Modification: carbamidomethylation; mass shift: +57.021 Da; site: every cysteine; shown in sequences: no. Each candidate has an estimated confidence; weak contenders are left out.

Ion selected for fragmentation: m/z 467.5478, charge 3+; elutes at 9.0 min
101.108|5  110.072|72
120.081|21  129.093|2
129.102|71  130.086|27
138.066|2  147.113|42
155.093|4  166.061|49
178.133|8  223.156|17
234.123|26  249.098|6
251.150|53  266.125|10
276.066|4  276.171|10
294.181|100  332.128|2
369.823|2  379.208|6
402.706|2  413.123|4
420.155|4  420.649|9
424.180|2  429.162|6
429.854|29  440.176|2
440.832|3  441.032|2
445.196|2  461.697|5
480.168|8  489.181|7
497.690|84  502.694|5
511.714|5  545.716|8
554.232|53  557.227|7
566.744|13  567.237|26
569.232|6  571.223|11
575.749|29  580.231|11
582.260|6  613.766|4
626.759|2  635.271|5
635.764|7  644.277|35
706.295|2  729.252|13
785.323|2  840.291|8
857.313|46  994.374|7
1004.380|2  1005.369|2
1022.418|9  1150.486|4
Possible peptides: {"IHQCRHCDFK": "99%"}
Modifications: only the fixed ones
Formula: C58H89N21O16S2
Matched intensity: 65%
Source protein: Zinc finger protein 711 (ZNF711, Q9Y462)
Order not shown by the fragments: C4-R5, C7-D8
Peaks accounted for: {"101.11": "imm. K", "110.07": "imm. H", "120.08": "imm. F", "129.10": "y1-H2O", "130.09": "y1-NH3", "147.11": "y1", "223.16": "a2", "251.15": "b2", "266.13": "internal HQ", "276.07": "internal CD", "276.17": "y2-H2O", "294.18": "y2", "379.21": "b3", "413.12": "internal HCD", "429.85": "y9 3+", "445.20": "internal QCR", "511.71": "y7 2+", "545.72": "b8-NH3 2+", "554.23": "b8 2+", "566.74": "y8-H2O 2+", "567.24": "y8-NH3 2+", "569.23": "y4", "575.75": "y8 2+", "582.26": "internal HQCR", "635.27": "y9-H2O 2+", "635.76": "y9-NH3 2+", "644.28": "y9 2+", "706.30": "y5", "1150.49": "y8"}

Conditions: Sample organism: Homo sapiens. The sample: strain: U2OS; treatment: hydroxyurea; time: 2 h; extract: His10-SUMO-2 conjugate purification (denaturing). For digestion, trypsin was used. The experiment used HCD for fragmentation.